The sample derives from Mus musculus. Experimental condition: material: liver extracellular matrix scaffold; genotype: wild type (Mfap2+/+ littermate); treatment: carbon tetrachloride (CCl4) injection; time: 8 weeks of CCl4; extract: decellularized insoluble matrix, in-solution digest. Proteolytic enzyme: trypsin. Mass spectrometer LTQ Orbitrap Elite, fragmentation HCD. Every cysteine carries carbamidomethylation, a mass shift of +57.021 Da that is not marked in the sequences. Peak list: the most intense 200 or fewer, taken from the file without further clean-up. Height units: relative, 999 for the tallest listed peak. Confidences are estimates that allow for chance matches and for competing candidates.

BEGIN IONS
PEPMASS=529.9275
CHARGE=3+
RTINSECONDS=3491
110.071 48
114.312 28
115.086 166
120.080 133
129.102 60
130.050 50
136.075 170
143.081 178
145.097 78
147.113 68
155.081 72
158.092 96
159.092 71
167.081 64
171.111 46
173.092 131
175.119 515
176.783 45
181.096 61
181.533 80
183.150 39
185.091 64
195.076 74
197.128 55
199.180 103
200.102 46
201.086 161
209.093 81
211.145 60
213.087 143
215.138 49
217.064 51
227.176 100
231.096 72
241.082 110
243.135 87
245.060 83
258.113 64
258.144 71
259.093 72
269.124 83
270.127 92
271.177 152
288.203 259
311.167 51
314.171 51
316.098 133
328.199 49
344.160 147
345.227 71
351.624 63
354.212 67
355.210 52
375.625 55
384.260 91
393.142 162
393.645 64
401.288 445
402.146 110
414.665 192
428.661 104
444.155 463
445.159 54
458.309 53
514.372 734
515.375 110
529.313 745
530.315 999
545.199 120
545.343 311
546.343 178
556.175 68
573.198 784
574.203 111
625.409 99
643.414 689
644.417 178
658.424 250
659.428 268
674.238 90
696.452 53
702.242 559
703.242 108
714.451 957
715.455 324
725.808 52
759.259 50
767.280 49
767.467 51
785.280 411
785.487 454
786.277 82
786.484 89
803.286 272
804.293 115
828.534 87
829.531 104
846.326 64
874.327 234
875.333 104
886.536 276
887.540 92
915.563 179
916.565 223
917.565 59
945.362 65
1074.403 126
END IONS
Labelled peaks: y1+ (175.119); y2+ (288.203); y3+ (401.288); y4+ (514.372); y5+ (643.414); y6+ (714.451); y7+ (785.487); y8+ (886.536); b2+ (245.060); b3+ (316.098); b4+ (444.155); b5+ (573.198); b6+ (702.242); b7+ (803.286); b8+ (874.327); b9+ (945.362); b10+ (1074.403); y1-NH3+ (158.092); y2-NH3+ (271.177); y3-NH3+ (384.260); y5-H2O+ (625.409); b5-NH3+ (556.175); b7-H2O+ (785.280); a2+ (217.064); a5+ (545.199); a8+ (846.326); internal-AA-CO (115.086); internal-AA (143.081); internal-TA-CO (145.097); internal-TA-H2O (155.081); internal-TA (173.092); internal-IL-CO (199.180); internal-AQ (200.102); internal-AE (201.086); internal-ET-H2O (213.087); internal-EI-CO (215.138); internal-IL (227.176); internal-ET (231.096); internal-EE-H2O (241.082); internal-EI (243.135); internal-EE (259.093); internal-AEI (314.171); b4+ isotope (445.159); y4+ isotope (515.375); b5+ isotope (574.203); y5+ isotope (644.417); b6+ isotope (703.242); y6+ isotope (715.455); b7-H2O+ isotope (786.277); y7+ isotope (786.484); b7+ isotope (804.293); b8+ isotope (875.333); y8+ isotope (887.540)
ID: M(+15.99)D(-18.01)AQEETAAEILLR [0.90]
Molecular formula: C66H110N18O25S
Monoisotopic mass: 1586.7610 Da
Precursor mass error: -0.2 ppm
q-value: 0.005
Protein match: EMILIN-1 (Emilin1, Q99K41)
Location: 547-560
Species: Mus musculus